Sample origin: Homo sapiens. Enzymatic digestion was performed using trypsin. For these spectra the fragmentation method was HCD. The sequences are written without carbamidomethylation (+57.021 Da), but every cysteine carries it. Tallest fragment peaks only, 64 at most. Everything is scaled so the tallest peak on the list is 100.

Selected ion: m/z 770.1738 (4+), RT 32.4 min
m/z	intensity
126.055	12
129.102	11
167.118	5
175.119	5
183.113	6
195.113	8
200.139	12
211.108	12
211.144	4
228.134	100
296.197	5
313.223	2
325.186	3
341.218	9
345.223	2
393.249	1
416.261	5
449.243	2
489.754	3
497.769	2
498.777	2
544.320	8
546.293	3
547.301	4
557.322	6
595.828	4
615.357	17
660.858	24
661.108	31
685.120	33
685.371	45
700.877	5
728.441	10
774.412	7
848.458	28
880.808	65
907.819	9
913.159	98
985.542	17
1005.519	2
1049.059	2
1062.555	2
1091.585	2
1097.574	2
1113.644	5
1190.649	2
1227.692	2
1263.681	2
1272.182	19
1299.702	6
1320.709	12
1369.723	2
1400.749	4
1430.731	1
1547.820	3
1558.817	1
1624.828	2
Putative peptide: INIPPPSVNRTEIVFTGEKEQLAQAVAR - 99%
Mods: none | Formula: C136H225N39O42 | Precursor error: -0.3 ppm | Explained intensity: 80% | Cleavages seen: 15 of 27 | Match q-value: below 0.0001 | Neutral mass: 3076.666 Da | Stretches of unproven order: I1-N2, P6-V14, G17-E18, E20-Q21, V26-A27
Peak annotations:
126.055	12	?
129.102	11	?
167.118	5	int. PP-CO
175.119	5	y_1
183.113	6	?
195.113	8	int. PP
200.139	12	a_2
211.108	12	b_2-NH3
211.144	4	int. IP
228.134	100	b_2
296.197	5	?
313.223	2	a_3
325.186	3	int. NIP
341.218	9	b_3
345.223	2	y_3
393.249	1	?
416.261	5	y_4
449.243	2	?
489.754	3	?
497.769	2	?
498.777	2	?
544.320	8	y_5
546.293	3	?
547.301	4	?
557.322	6	y_10 2+
595.828	4	?
615.357	17	y_6
660.858	24	?
661.108	31	?
685.120	33	y_25 4+
685.371	45	y_25 4+ 13C
700.877	5	y_13 2+
728.441	10	y_7
774.412	7	y_14 2+
848.458	28	y_23 3+
880.808	65	y_24 3+
907.819	9	?
913.159	98	y_25 3+
985.542	17	y_9
1005.519	2	?
1049.059	2	?
1062.555	2	?
1091.585	2	?
1097.574	2	?
1113.644	5	y_10
1190.649	2	?
1227.692	2	?
1263.681	2	?
1272.182	19	y_23 2+
1299.702	6	y_12
1320.709	12	y_24 2+
1369.723	2	?
1400.749	4	y_13
1430.731	1	?
1547.820	3	y_14
1558.817	1	?
1624.828	2	?